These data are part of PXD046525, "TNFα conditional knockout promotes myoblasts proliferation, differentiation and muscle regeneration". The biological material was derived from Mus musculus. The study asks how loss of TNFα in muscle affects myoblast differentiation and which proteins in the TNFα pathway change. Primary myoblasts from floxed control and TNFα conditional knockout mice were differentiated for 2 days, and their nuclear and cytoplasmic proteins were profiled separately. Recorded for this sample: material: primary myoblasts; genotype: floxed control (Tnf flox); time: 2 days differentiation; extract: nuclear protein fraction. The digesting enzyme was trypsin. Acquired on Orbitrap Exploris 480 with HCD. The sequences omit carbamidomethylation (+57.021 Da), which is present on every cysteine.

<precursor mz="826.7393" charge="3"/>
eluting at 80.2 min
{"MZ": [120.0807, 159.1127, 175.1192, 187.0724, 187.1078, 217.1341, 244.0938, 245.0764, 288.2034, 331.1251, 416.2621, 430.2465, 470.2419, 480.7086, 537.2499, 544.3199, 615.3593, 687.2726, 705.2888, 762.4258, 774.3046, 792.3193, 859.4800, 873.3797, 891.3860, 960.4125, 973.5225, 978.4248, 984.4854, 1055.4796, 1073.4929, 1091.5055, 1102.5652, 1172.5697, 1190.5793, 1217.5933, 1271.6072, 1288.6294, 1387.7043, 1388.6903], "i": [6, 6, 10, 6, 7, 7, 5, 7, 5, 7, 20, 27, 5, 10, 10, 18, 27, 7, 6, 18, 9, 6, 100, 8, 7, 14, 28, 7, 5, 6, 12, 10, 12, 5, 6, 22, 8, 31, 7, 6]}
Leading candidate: VSN[Deamidated]GAGSMSVSLVADENPFAQGALR (90%)
PTMs: deamidation on N3 | Elemental formula: C104H168N30O38S | Mass error: +4.2 ppm | Protein match: Gelsolin (Gsn, P13020) | Species: Mus musculus | Observed mass: 2477.196 Da | Residues the ladder does not order: V1-S2, N3-M8, G22-A23
Fragment ions:
- 175.1192: y(1)
- 288.2034: y(2)
- 416.2621: y(4)
- 544.3199: y(5)
- 615.3593: y(6)
- 762.4258: y(7)
- 859.4800: y(8)
- 430.2465: y(8)^2
- 973.5225: y(9)
- 1102.5652: y(10)
- 1217.5933: y(11)
- 1288.6294: y(12)
- 1387.7043: y(13)
- 187.1078: b(2)
- 705.2888: b(8)
- 792.3193: b(9)
- 891.3860: b(10)
- 978.4248: b(11)
- 1091.5055: b(12)
- 1190.5793: b(13)
- 1271.6072: y(12)-17
- 687.2726: b(8)-18
- 774.3046: b(9)-18
- 873.3797: b(10)-18
- 960.4125: b(11)-18
- 1073.4929: b(12)-18
- 1172.5697: b(13)-18
- 159.1127: a(2)
- 187.0724: internal AD
- 244.0938: internal EN
- 245.0764: internal DE
- 331.1251: internal SN[Deamidated]GA
- 120.0807: Imm-F